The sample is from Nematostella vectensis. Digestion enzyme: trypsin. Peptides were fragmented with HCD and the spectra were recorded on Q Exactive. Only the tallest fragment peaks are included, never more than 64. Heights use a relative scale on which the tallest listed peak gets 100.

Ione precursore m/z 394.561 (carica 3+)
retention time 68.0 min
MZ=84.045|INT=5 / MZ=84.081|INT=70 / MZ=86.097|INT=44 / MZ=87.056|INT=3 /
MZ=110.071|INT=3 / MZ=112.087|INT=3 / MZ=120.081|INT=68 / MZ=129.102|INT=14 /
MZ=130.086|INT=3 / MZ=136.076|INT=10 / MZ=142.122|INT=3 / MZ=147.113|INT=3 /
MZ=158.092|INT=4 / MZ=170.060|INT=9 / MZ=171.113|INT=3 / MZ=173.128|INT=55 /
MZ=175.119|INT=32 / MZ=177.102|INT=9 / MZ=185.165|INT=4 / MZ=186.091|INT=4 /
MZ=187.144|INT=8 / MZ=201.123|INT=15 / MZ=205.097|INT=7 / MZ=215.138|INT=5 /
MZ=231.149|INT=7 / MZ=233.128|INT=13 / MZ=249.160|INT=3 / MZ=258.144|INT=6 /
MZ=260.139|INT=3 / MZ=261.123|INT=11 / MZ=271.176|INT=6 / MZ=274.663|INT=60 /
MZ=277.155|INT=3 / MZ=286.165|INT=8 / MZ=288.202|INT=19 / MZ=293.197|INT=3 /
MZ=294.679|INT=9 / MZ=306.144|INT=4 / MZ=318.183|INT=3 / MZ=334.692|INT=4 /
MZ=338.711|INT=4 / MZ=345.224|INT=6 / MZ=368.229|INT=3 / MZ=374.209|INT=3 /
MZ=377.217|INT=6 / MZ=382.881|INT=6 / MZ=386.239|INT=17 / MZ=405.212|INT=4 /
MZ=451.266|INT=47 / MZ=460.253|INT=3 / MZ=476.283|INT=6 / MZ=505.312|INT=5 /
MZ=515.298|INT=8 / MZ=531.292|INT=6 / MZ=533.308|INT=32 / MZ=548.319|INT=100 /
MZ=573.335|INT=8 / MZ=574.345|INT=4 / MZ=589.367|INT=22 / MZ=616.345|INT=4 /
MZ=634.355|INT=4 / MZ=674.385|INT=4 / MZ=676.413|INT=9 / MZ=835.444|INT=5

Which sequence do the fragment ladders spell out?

The precursor at m/z 394.561 with charge 3+ has a neutral mass of 1180.661 Da.

Reading from the C-terminal end, the y series starts at water plus a proton (19.018):
y1 175.119: +156.101 = R
y2 288.202: +113.083 = L/I
y3 451.266: +163.064 = Y
y4 548.319: +97.053 = P
Last y ion to whole peptide (MH+): 633.35 = a gap, left open

Beginning at a proton (1.007), read the b ions from the N-terminus:
b? 386.239: +385.232 = a gap, left open
b? 533.308: +147.069 = F
b? 634.355: +101.047 = T

Sequence with mass gaps: [385.232]FTPYLR. Each L may be isoleucine.

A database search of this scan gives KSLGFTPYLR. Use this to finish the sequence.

- KSLG: calculated 385.233, observed 385.232
Its calculated mass is 1180.660 Da, and the precursor gives 1180.661.

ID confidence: very high
Ion assignments:
- y1 +R, 175.119
- y2 +L, 288.202
- y3 +Y, 451.266
- y4 +P, 548.319
- y4 2+, 274.663
- b4, 386.239
- b5 +F, 533.308
- b6 +T, 634.355
- y1-NH3, 158.092
- y2-NH3, 271.176
- y4-NH3, 531.292
- y7-H2O, 835.444
- b4-H2O, 368.229
- b5-H2O, 515.298
- b6-H2O, 616.345
- a5, 505.312
- internal LG, 171.113
- internal SL-CO, 173.128
- internal GF-CO, 177.102
- internal SL, 201.123
- internal GF, 205.097
- internal PY-CO, 233.128
- internal YL-CO, 249.160
- internal SLG, 258.144
- internal PY, 261.123
- internal YL, 277.155
- internal GFT, 306.144
- internal LGF, 318.183
- internal PYL, 374.209
- internal SLGF, 405.212
- imm. K-NH3, 84.081
- imm. L/I, 86.097
- imm. R-NH3, 112.087
- imm. F, 120.081
- imm. Y, 136.076